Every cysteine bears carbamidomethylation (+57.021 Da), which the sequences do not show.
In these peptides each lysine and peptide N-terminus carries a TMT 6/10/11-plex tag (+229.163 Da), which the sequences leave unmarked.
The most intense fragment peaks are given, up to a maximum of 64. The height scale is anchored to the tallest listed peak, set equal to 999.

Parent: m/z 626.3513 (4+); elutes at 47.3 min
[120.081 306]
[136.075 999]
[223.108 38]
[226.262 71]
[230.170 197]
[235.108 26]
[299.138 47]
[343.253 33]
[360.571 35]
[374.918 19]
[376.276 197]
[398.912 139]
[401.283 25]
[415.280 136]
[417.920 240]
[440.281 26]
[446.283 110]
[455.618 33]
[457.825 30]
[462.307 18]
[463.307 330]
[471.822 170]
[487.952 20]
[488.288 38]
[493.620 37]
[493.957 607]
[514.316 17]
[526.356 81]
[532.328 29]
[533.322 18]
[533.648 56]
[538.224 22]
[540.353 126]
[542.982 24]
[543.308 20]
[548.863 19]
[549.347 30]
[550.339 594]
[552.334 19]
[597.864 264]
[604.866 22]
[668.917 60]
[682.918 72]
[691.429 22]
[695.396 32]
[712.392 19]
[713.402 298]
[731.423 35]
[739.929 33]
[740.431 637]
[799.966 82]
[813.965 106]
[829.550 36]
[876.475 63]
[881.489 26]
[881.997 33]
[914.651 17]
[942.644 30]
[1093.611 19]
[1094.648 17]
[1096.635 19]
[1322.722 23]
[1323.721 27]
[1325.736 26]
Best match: IKEIHDGLDFYYSSK [0.99]
Molecular formula: C108[13C]12H183N22[15N]3O32; Intensity explained: 83%; Cleavages seen: 13 of 14; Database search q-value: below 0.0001; Protein: 60S ribosomal export protein NMD3 (NMD3, Q96D46); Residues: 188-202; Taxon: Homo sapiens; Neutral mass: 2501.376 Da; Residues whose order the peaks leave open: K2-E3
Marked peaks:
mz,ion
376.276,y1+
463.307,y2+
550.339,y3+
713.402,y4+
343.253,b1+
829.550,b3+
415.280,b3++
942.644,b4+
471.822,b4++
540.353,b5++
360.571,b5+++
597.864,b6++
398.912,b6+++
417.920,b7+++
682.918,b8++
455.618,b8+++
740.431,b9++
493.957,b9+++
813.965,b10++
542.982,b10+++
446.283,y2-NH3+
532.328,y3-H2O+
695.396,y4-H2O+
731.423,b9-H2O++
120.081,Imm-F
136.075,Imm-Y
230.170,tag ion

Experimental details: The sample was obtained from Homo sapiens. The sample: strain: SaOS-2; material: osteosarcoma cells; tmt mix: MST4 overexpression and empty vector control, three replicates each. Digestion enzyme: trypsin. The fragmentation method was HCD, and the measurements were made on Orbitrap Fusion.